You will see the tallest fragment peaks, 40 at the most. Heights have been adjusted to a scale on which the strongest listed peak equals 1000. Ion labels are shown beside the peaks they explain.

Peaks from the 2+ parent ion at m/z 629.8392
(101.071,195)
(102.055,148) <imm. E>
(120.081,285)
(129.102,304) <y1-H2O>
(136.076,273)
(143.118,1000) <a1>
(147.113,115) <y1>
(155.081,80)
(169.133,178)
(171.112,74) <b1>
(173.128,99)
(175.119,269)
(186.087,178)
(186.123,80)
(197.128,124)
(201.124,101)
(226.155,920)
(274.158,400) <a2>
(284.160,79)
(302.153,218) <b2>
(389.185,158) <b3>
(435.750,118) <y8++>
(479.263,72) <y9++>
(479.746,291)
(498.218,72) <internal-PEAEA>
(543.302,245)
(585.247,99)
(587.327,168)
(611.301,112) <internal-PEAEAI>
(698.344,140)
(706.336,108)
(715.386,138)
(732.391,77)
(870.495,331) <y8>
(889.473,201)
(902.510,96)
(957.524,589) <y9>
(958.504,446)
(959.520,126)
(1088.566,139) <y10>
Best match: (cam)-LMSPEAEAILK
Posterior probability: 0.35
Not ruled out: nothing close

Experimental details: Experimental condition: organism: Synechococcus; treatment: cyanophage infection. The proteins had been digested by trypsin. Peptides were fragmented with HCD and the spectra were recorded on Q Exactive.